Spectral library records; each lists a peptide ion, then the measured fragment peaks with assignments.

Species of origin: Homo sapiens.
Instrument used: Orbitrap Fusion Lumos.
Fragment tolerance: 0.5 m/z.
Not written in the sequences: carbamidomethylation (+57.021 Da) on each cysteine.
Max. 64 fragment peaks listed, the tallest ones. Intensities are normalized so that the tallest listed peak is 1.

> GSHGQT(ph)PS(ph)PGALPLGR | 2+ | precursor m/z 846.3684
1214.9 0.136
1152.5 0.137 [b12-H3PO4]
1150.7 0.148
1149.5 0.367
1148.6 0.274
1147.7 0.219
1072.7 0.137
1052.6 0.135
1051.7 0.145
1044.6 0.305 [y10]
1029.7 0.131
996.8 0.120
974.3 0.116
964.7 0.114
950.5 0.118
946.7 0.986 [y10-H3PO4]
936.6 0.194
935.5 0.122
859.4 0.133
837.4 0.125 [precursor-H2O 2+]
814.4 0.324 [b8-H3PO4]
813.5 0.178
797.4 1.000 [precursor-H3PO4 2+]
788.6 0.216
780.5 0.652 [y8]
774.5 0.120 [y14 2+]
757.4 0.166
748.4 0.680
739.5 0.167
731.6 0.138
716.4 0.185
709.0 0.130
656.3 0.114
648.4 0.138 [b6]
633.2 0.139
586.4 0.262
585.5 0.439
575.5 0.146
574.5 0.175
571.6 0.285
564.4 0.115
563.3 0.126
555.4 0.193 [y5]
550.3 0.801 [b6-H3PO4]
537.5 0.226
536.6 0.476
532.4 0.157
522.4 0.307
514.9 0.171
514.2 0.143
467.2 0.143 [b5]
465.5 0.119
442.3 0.693 [y4]
416.3 0.123
406.3 0.122
339.2 0.195 [b4]
282.2 0.166 [b3]
270.2 0.137
246.2 0.116
244.2 0.264
213.2 0.112
175.2 0.207 [y1]
136.0 0.174
129.2 0.278
How sure: 99%

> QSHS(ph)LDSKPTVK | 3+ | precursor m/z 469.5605
800.4 0.082
731.3 0.255
720.4 0.090
659.5 0.119 [y6]
650.4 0.077 [b6-H3PO4]
637.5 0.088
633.4 0.420 [b5]
632.3 0.209
590.7 0.073
581.9 0.092
572.7 0.108
564.1 0.098
558.9 0.099
547.4 0.151 [y10-H3PO4 2+]
523.8 0.112
518.3 0.148
505.3 0.106
503.1 0.075 [b4-NH3]
502.3 0.065
478.6 0.095
463.9 0.310 [precursor-H2O 3+]
461.2 0.077
457.8 0.070
451.5 0.064
450.2 0.078
447.2 0.063
446.3 0.061
444.3 1.000 [y4]
437.1 0.134 [precursor-H3PO4 3+]
435.3 0.132
431.1 0.851
429.7 0.103
426.4 0.143
425.3 0.143
424.6 0.147
420.8 0.808
418.7 0.069
412.0 0.187
406.1 0.065
405.1 0.064
395.5 0.102
373.0 0.085
365.5 0.105
347.2 0.070 [y3]
330.2 0.534 [y6 2+]
321.2 0.062
316.6 0.187
308.1 0.067
301.7 0.204
298.2 0.084
280.3 0.079
270.2 0.076
246.2 0.114 [y2]
245.3 0.137
222.7 0.090 [y4 2+]
216.3 0.100
199.2 0.111
198.3 0.076
181.1 0.156
175.1 0.068
171.1 0.101
147.1 0.391 [y1]
130.2 0.243
129.1 0.781 [y1-H2O]
How sure: 85%
Also possible: QS(ph)HSLDSKPTVK (5%)

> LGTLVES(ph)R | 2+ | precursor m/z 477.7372
698.4 0.125
697.4 0.356
585.3 0.127 [y5-H3PO4]
526.3 0.079
473.2 0.181 [y4-H3PO4 iso1]
472.3 0.945 [y4-H3PO4]
469.4 0.077
468.5 0.068
463.3 0.073
460.1 0.146
459.1 0.071
454.2 0.070 [y3-NH3]
450.4 0.068
449.3 0.079
445.4 0.080
444.5 0.143
434.3 0.114
429.5 0.082
428.5 0.356 [precursor-H3PO4 2+]
419.4 0.079
416.3 0.092
410.1 0.090
406.3 0.068
405.4 0.071
389.4 0.096
380.2 0.075
374.3 0.072 [y3-H3PO4 iso1]
373.2 0.300 [y3-H3PO4]
370.2 0.075
369.2 0.074
364.4 0.081
354.8 1.000
345.6 0.076
340.3 0.078
336.2 0.117
313.3 0.071
312.3 0.081
311.2 0.069
272.1 0.122 [b3]
263.5 0.070
255.2 0.070
240.2 0.089
238.1 0.066
237.1 0.331 [y4-H3PO4 2+]
209.1 0.273
202.1 0.139
201.1 0.080
198.2 0.081
181.1 0.069
175.1 0.192 [y1]
173.1 0.068
170.2 0.091
169.2 0.068
167.1 0.094
159.0 0.107
147.2 0.095
143.1 0.105 [a2]
142.1 0.093
136.1 0.087
130.1 0.104
129.0 0.222
127.1 0.079
124.1 0.086
122.1 0.215
How sure: 99%